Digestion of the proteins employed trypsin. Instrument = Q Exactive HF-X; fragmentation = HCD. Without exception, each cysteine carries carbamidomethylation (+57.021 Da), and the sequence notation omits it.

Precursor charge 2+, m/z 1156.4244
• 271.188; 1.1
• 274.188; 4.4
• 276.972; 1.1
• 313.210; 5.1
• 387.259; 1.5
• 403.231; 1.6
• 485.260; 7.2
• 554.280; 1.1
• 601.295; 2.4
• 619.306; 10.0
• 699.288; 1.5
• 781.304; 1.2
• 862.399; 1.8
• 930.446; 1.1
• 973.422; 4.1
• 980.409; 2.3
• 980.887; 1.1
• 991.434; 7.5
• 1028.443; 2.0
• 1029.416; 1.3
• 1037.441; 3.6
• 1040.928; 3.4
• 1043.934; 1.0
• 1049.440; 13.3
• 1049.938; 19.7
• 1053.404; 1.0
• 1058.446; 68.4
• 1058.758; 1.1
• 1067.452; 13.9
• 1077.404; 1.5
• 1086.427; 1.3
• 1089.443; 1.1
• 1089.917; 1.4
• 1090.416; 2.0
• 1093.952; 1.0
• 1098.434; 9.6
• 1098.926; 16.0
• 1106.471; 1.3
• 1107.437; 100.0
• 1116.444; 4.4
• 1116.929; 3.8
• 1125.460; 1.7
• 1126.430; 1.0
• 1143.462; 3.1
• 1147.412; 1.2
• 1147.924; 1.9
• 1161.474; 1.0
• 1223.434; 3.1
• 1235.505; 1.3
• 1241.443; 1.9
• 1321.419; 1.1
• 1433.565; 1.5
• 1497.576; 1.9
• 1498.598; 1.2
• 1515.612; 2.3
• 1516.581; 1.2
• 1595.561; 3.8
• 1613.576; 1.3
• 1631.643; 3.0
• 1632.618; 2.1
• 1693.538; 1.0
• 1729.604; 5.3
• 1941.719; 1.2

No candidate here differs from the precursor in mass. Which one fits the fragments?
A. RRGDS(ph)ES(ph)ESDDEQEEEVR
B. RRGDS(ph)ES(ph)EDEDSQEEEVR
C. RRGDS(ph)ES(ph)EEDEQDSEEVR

Best fit: C
How many b and y ions does each candidate match? 6 for A, 8 for B and 12 for C.

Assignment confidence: almost certain
Fragment ions: 274.188 (y2), 403.231 (y3), 619.306 (y5), 862.399 (y7), 991.434 (y8), 1106.471 (y9), 1235.505 (y10), 313.210 (b2), 485.260 (b4), 781.304 (b6), 1321.419 (b10), 1693.538 (b13), 601.295 (y5-H2O), 973.422 (y8-H2O), 1089.443 (y9-NH3), 1433.565 (y12-H3PO4), 1729.604 (y14-H3PO4), 554.280 (b5-H3PO4), 1223.434 (b10-H3PO4), 1595.561 (b13-H3PO4), 1107.437 (prec-H3PO4++), 1147.412 (prec-H2O++), 1147.924 (prec-NH3++)